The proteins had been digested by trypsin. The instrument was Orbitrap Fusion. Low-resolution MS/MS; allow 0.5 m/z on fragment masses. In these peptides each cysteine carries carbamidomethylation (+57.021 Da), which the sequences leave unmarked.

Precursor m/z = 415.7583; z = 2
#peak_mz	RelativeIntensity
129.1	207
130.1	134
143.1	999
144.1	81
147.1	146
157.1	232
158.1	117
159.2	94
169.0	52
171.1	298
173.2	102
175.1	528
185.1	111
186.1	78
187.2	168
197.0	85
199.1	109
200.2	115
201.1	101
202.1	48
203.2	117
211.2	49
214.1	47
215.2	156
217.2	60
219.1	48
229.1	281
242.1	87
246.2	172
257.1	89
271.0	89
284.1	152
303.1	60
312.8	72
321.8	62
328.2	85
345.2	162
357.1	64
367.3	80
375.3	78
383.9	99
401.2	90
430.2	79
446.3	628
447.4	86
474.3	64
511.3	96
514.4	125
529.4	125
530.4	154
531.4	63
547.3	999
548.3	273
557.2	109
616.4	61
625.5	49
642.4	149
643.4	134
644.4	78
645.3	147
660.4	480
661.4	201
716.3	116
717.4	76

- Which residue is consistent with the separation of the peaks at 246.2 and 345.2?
  The match is valine (V): gap 99.0, residue mass 99.1.

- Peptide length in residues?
  8 amino acid residues.

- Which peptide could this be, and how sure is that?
  GLLTTVAR
Estimated confidence: 0.99

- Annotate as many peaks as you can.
  175.1: y(1), 246.2: y(2), 345.2: y(3), 446.3: y(4), 547.3: y(5), 660.4: y(6), 171.1: b(2), 284.1: b(3), 157.1: y(1)-H2O, 328.2: y(3)-NH3, 642.4: y(6)-H2O, 367.3: b(4)-H2O, 143.1: a(2), 447.4: y(4) M+1, 548.3: y(5) M+1, 661.4: y(6) M+1

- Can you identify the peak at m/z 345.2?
  That peak, m/z 345.2, is y(3): the last 3 residues (VAR), charge 1+.

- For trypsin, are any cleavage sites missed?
  There are none.